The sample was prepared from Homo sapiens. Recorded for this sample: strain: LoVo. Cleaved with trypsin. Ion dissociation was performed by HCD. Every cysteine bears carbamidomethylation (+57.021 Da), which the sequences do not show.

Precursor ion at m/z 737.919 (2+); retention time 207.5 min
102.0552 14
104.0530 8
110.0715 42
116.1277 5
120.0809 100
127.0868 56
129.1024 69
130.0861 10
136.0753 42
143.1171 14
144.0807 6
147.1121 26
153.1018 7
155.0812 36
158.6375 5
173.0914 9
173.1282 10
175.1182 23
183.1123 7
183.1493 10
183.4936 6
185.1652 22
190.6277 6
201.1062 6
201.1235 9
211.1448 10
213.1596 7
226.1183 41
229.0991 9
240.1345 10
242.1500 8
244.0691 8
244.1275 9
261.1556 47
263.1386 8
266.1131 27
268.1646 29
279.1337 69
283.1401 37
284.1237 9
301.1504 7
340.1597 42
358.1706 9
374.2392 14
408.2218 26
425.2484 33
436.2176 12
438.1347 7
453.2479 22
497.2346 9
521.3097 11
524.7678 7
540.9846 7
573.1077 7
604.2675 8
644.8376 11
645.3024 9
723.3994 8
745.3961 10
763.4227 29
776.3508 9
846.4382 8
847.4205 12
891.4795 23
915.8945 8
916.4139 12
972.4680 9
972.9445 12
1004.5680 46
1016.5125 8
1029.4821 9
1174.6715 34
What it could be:
  [Carbamyl]-EKGILQELFLNK	0.98
Molecular formula: C67H111N17O20
Theoretical neutral mass: 1473.8191 Da
Intensity explained: 41%
Backbone bonds with an ion: 9 of 11
Organism: Homo sapiens
Residues the ladder does not order: E1-K2, E7-L8
Assignments: 102.06 -> Imm-E | 120.08 -> Imm-F | 129.10 -> y1-18 | 130.09 -> y1-17 | 147.11 -> y1 | 244.13 -> y2-17 | 261.16 -> y2 | 283.14 -> b2-18 | 284.12 -> b2-17 | 301.15 -> b2 | 340.16 -> b3-18 | 358.17 -> b3 | 374.24 -> y3 | 453.25 -> b4-18 | 521.31 -> y4 | 763.42 -> y6 | 891.48 -> y7 | 1004.57 -> y8 | 1174.67 -> y10